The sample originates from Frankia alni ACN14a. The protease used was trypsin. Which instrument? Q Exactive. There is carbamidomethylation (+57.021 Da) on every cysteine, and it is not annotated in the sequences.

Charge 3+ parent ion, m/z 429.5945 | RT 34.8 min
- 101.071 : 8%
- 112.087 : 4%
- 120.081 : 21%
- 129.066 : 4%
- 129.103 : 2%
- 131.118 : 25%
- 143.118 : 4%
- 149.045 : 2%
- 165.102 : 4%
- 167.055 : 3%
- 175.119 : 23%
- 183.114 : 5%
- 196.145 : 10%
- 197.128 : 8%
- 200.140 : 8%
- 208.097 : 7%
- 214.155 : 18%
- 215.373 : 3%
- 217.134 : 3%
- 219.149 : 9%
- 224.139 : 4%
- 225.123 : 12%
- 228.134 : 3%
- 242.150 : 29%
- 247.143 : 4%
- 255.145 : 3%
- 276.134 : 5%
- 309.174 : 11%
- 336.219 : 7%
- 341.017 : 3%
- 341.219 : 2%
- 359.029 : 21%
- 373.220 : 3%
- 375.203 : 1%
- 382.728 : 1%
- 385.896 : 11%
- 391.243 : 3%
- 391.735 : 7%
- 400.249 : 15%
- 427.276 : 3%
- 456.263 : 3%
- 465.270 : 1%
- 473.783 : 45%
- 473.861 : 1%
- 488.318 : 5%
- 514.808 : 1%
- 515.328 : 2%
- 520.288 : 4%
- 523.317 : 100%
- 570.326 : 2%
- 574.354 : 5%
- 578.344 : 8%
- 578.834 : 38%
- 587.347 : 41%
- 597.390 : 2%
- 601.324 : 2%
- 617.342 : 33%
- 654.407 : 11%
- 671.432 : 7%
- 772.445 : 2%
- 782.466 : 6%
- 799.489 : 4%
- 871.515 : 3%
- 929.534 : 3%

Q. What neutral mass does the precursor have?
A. Using (m/z − 1.00728) × 3, the mass is 1285.762 Da.

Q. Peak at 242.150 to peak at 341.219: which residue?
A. The gap comes to 99.069. The residue that fits is valine (V), residue mass 99.068.

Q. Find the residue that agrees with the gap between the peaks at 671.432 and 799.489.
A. The spacing of 128.057 matches glutamine (Q), whose residue mass is 128.059.

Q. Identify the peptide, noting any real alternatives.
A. IQVFQGAVIRR (99%)

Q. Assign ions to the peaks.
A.
- 175.12: y1
- 671.43: y6
- 336.22: y6^2
- 799.49: y7
- 400.25: y7^2
- 473.78: y8^2
- 523.32: y9^2
- 587.35: y10^2
- 242.15: b2
- 341.22: b3
- 427.28: y3-17
- 654.41: y6-17
- 782.47: y7-17
- 391.74: y7-17^2
- 929.53: y8-17
- 465.27: y8-17^2
- 514.81: y9-17^2
- 578.83: y10-17^2
- 224.14: b2-18
- 225.12: b2-17
- 214.16: a2
- 129.07: internal GA
- 200.14: internal QV-28
- 219.15: internal VF-28
- 228.13: internal QV
- 247.14: internal VF
- 276.13: internal FQ
- 375.20: internal QVF
- 101.07: immonium Q
- 112.09: immonium R-17
- 120.08: immonium F

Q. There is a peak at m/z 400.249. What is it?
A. m/z 400.249: y7^2, the last 7 residues (QGAVIRR), charge 2+.

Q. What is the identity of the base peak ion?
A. m/z 523.317 is assigned as y9^2, that is, the last 9 residues (VFQGAVIRR), charge 2+.